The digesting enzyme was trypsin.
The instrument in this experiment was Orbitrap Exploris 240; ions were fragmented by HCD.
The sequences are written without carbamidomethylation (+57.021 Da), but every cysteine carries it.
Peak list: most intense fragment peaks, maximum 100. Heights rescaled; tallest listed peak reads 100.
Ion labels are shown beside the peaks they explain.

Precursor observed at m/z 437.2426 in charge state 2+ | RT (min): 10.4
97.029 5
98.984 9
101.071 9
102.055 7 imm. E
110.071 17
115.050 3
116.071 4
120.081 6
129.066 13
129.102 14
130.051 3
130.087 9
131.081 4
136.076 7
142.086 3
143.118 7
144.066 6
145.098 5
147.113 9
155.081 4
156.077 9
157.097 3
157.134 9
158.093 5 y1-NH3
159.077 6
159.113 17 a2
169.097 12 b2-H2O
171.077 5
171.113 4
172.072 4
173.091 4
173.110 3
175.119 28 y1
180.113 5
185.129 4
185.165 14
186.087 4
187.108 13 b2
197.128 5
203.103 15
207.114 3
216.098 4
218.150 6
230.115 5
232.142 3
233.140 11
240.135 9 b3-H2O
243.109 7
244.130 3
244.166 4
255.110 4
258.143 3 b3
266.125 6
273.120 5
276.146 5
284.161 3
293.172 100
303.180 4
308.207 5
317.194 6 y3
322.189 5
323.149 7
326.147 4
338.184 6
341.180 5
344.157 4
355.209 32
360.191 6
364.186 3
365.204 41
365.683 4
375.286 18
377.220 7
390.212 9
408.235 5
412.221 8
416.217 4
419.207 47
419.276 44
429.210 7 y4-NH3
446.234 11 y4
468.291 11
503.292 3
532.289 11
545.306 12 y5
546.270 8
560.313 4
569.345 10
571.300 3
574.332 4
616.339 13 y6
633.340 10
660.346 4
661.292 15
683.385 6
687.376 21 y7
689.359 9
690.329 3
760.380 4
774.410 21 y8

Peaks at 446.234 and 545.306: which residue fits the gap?
Difference 99.072, in line with valine (V) (residue mass 99.068).

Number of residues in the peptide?
A total of 9 residues.

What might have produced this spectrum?
- VSAAVEAAR - 99%
Probably mixed in: AGNTLPM(ox)R, 2+, precursor 438.22. Ions: 129.066: b2, 243.109: b3, 344.157: b4, 419.207: y3, 532.289: y4, 633.340: y5